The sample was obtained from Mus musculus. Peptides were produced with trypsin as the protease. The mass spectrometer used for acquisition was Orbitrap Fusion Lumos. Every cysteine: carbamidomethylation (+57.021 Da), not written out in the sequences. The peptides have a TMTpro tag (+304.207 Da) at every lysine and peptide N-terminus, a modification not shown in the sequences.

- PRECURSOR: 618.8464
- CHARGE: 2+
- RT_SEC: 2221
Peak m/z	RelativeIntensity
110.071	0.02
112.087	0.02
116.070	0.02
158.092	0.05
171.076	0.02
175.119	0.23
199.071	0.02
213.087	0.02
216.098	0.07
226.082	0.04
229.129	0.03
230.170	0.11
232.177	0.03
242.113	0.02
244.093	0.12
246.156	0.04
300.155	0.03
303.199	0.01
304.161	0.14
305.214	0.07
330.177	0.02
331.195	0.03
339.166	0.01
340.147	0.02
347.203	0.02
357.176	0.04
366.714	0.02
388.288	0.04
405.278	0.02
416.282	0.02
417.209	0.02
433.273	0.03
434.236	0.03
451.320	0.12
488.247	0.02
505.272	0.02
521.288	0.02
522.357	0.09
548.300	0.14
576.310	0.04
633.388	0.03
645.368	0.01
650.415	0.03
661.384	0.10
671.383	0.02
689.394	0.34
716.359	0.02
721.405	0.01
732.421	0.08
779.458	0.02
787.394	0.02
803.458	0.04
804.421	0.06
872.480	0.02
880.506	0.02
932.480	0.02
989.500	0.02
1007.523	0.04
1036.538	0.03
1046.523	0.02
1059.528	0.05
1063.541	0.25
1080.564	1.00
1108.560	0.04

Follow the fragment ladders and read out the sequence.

A neutral mass of 1235.678 Da follows from the precursor at m/z 618.8464 with charge 2+.

y ions, from the C-terminus, starting at water plus a proton (19.018):
y1 175.119: +156.101 = R
y2 246.156: +71.037 = A
y3 347.203: +101.047 = T
y4 434.236: +87.033 = S
y5 505.272: +71.036 = A
y6 576.310: +71.038 = A
y7 689.394: +113.084 = L/I
y8 804.421: +115.027 = D
What is left from the last y ion to MH+: 432.26 = Q with the terminal +304.21

b series, N-terminal residue first, counted from a proton (1.007):
b1 433.273: +432.266 = Q with the terminal +304.21
b2 548.300: +115.027 = D
b3 661.384: +113.084 = L/I
b4 732.421: +71.037 = A
b5 803.458: +71.037 = A

The peptide comes out as QDLAASTAR, calculated mass 1235.679 Da. The masses do not tell L from I, so that choice is not read from the ladders.

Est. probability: 0.99
Fragment assignments: {"175.119": "y1", "246.156": "y2", "347.203": "y3", "434.236": "y4", "505.272": "y5", "576.310": "y6", "689.394": "y7", "804.421": "y8", "433.273": "b1", "548.300": "b2", "661.384": "b3", "732.421": "b4", "803.458": "b5", "158.092": "y1-NH3", "229.129": "y2-NH3", "330.177": "y3-NH3", "417.209": "y4-NH3", "488.247": "y5-NH3", "671.383": "y7-H2O", "787.394": "y8-NH3", "872.480": "b6-H2O", "405.278": "a1", "633.388": "a3", "300.155": "int DLA", "112.087": "imm(R-NH3)", "305.214": "intact tag"}